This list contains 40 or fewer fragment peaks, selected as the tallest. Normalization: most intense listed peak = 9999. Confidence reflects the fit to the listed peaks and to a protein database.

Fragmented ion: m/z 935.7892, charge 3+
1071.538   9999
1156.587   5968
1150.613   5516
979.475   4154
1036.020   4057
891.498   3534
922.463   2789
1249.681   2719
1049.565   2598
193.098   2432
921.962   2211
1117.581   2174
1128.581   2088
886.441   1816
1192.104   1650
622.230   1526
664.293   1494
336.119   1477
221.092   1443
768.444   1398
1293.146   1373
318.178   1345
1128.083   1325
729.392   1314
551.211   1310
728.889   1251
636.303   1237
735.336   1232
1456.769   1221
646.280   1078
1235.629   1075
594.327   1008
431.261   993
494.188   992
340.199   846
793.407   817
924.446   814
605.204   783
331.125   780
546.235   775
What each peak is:
768.444 y6
1117.581 y9 +PHD
1456.769 y12 +PNK
728.889 y12^2
793.407 y13^2 +E
886.441 y15^2 +GE
921.962 y16^2 +A
979.475 y17^2 +D
1036.020 y18^2 +I
1071.538 y19^2 +A
1128.083 y20^2 +I
1156.587 y21^2 +G
1192.104 y22^2 +A
1235.629 y23^2 +S
1293.146 y24^2 +D
221.092 b2 +GY
336.119 b3 +D
494.188 b5 +SA
551.211 b6 +G
664.293 b7 +I
735.336 b8 +A
646.280 b7-H2O
193.098 a2
636.303 a7
331.125 DSAG internal
340.199 PNK internal
729.392 y12^2 M+1
922.463 y16^2 M+1
1128.581 y20^2 M+1
Possible peptides:
* GYDSAGIAIDAGEEPNKPHDSVFLFR - 99%
PTMs: none | Intensity explained: 74% | Bond coverage: 14 of 25 | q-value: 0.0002 | Source protein: glutamine--fructose-6-phosphate transaminase (isomerizing) (WBGene00105940, A0A2A6CML9) | Protein positions: 34-59 | Protein's organism: Pristionchus pacificus | Neutral mass: 2804.346 Da | Residues whose order the peaks leave open: G1-Y2, G12-E13, P15-K17, P18-D20, S21-R26

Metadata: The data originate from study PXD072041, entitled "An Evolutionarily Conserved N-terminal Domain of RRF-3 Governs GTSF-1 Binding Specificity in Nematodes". The study's record names Caenorhabditis briggsae and Pristionchus pacificus. Sample details: material: whole animals (gravid adults); genotype: wild type; treatment: IgG control (rabbit IgG); time: adult; extract: immunoprecipitation. Proteolysis: trypsin. MS instrument: Q Exactive Plus | fragmentation: HCD.